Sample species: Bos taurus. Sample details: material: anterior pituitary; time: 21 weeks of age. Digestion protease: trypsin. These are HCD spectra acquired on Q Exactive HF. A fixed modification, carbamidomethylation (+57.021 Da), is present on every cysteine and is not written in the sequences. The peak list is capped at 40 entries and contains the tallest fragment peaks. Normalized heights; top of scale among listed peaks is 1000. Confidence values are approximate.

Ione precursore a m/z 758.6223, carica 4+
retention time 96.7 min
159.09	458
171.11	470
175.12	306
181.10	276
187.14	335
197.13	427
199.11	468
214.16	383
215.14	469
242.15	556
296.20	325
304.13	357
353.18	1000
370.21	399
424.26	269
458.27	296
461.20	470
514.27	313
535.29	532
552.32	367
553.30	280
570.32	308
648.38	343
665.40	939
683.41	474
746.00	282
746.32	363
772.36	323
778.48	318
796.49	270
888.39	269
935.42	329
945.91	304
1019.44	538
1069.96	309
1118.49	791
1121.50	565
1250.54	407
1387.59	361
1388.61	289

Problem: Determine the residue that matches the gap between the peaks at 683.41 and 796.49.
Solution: The residue matching the gap of 113.08 is leucine or isoleucine (L/I), residue mass 113.08.

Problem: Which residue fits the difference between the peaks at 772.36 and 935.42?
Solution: The gap comes to 163.06. The residue that fits is tyrosine (Y), residue mass 163.06.

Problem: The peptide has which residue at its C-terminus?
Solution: R (arginine).

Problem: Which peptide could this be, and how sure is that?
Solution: QLQVTLIPTFDSVAMHEWYEETHTR
Probability correct: 99%

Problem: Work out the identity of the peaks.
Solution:
175.12  y1
514.27  y4
772.36  y6
935.42  y7
1121.50  y8
1250.54  y9
1387.59  y10
888.39  y14 2+
945.91  y15 2+
1019.44  y16 2+
1069.96  y17 2+
1118.49  y18 2+
746.00  y18 3+
242.15  b2
370.21  b3
570.32  b5
683.41  b6
796.49  b7
353.18  b3-NH3
552.32  b5-H2O
553.30  b5-NH3
665.40  b6-H2O
778.48  b7-H2O
214.16  a2
171.11  int. VA
181.10  int. PT-H2O
187.14  int. TL-CO
197.13  int. TL-H2O
199.11  int. PT
215.14  int. TL
461.20  int. PTFD
159.09  W immonium